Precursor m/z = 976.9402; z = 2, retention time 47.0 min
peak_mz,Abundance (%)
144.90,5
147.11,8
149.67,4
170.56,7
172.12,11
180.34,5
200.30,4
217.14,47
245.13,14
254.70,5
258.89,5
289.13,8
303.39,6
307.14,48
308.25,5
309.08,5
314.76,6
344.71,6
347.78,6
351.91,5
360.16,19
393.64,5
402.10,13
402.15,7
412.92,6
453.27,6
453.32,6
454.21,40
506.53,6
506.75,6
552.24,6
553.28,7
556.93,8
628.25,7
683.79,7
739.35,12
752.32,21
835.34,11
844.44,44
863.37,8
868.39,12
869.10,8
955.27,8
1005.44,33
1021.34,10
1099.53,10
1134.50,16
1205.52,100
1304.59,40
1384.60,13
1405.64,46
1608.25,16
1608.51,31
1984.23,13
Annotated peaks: 147.11 y1, 217.14 a2, 245.13 b2, 289.13 y2-H2O, 307.14 y2, 360.16 b3, 454.21 y3, 553.28 y4, 739.35 y6, 868.39 y7, 1005.44 y8, 1134.50 y9, 1205.52 y10, 1304.59 y11, 1405.64 y12
Likeliest peptide: MLDSTTVAEHEGEVFC(cam)K
Conf.: firm
Bonds covered: 13 of 16; Neutral mass: 1951.866 Da; Residues whose order the peaks leave open: M1-L2, S4-T5, G12-E13

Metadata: The biological material was derived from Schistosoma mansoni. The sample: material: esophageal fragment of adult worm; time: adult, 45 days after mouse infection. The digesting enzyme was trypsin. The experiment used Q Exactive HF as its mass spectrometer.